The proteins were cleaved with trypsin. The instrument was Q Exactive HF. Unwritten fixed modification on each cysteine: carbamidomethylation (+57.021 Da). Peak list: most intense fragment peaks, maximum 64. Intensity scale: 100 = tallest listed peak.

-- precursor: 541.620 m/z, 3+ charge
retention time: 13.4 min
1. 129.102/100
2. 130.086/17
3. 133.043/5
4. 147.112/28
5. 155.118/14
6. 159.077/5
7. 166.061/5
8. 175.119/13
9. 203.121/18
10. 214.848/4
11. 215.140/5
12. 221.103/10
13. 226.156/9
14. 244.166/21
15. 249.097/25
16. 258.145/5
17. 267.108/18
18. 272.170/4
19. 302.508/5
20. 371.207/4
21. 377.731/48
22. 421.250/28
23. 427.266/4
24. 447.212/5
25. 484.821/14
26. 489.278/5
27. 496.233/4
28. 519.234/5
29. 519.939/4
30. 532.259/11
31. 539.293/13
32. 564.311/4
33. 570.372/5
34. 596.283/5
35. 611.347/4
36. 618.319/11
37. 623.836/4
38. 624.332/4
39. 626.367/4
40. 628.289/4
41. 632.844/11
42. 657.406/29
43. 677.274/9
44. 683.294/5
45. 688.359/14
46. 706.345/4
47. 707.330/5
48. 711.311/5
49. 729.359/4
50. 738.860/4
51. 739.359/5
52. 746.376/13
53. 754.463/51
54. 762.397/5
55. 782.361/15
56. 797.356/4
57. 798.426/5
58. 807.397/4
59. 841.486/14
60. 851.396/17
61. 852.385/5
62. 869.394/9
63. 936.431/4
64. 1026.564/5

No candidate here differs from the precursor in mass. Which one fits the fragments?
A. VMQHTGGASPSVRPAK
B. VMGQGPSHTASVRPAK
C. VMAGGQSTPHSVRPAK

A, which is VMQHTGGASPSVRPAK.

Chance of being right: 0.98
Peak assignments: 129.102 is y(1)-H2O, 130.086 is y(1)-NH3, 147.112 is y(1), 159.077 is int(TG), 203.121 is a(2), 377.731 is y(7) 2+, 421.250 is y(8) 2+, 496.233 is b(4), 564.311 is y(12) 2+, 570.372 is y(5), 623.836 is y(13)-H2O 2+, 624.332 is y(13)-NH3 2+, 632.844 is y(13) 2+, 657.406 is y(6), 688.359 is y(14)-NH3 2+, 711.311 is b(7), 738.860 is b(15) 2+, 739.359 is b(15) 2+ isotope, 754.463 is y(7), 762.397 is y(15) 2+, 782.361 is b(8), 841.486 is y(8), 851.396 is b(9)-H2O, 869.394 is b(9), 1026.564 is y(11)